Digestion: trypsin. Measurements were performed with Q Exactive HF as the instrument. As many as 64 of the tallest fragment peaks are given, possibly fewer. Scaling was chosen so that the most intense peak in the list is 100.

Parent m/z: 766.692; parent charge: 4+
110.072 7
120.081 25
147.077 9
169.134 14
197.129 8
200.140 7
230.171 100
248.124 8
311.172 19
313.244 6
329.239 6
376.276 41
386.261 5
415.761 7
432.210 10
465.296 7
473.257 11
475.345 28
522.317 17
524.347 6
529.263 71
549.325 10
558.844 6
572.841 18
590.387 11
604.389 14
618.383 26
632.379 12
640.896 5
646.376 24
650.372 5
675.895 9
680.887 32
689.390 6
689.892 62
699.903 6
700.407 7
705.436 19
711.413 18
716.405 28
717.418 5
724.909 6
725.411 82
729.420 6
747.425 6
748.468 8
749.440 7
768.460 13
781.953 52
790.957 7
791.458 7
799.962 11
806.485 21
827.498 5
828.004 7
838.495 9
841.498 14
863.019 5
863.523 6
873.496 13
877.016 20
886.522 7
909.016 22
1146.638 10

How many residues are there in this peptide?
It contains 22 residues.

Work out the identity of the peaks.
m/z 147.08: y1+
m/z 248.12: y2+
m/z 432.21: y4+
m/z 529.26: y5+
m/z 886.52: y6+
m/z 1146.64: y8+
m/z 473.26: b3+
m/z 415.76: b4++
m/z 465.30: b5++
m/z 522.32: b6++
m/z 572.84: b7++
m/z 646.38: b8++
m/z 689.89: b9++
m/z 725.41: b10++
m/z 781.95: b11++
m/z 838.50: b12++
m/z 680.89: b9-H2O++
m/z 716.41: b10-H2O++
m/z 618.38: int(PYK(+229.16))
m/z 747.43: int(EPYK(+229.16))
m/z 120.08: Imm-F
m/z 230.17: cleaved tag

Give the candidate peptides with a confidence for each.
(+229.16)-GADK(+229.16)VNTFSALLLEPYK(+229.16)PPSTQ [0.99]

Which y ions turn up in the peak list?
y1, y2, y4, y5, y6 and y8.

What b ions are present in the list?
b3, b4, b5, b6, b7, b8, b9, b10, b11 and b12.

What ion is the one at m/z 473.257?
Peak at m/z 473.257, assigned b3+: the first 3 residues (GAD), charge 1+.

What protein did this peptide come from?
ATPase GET3 (Get3, O54984), residues 327 to 348.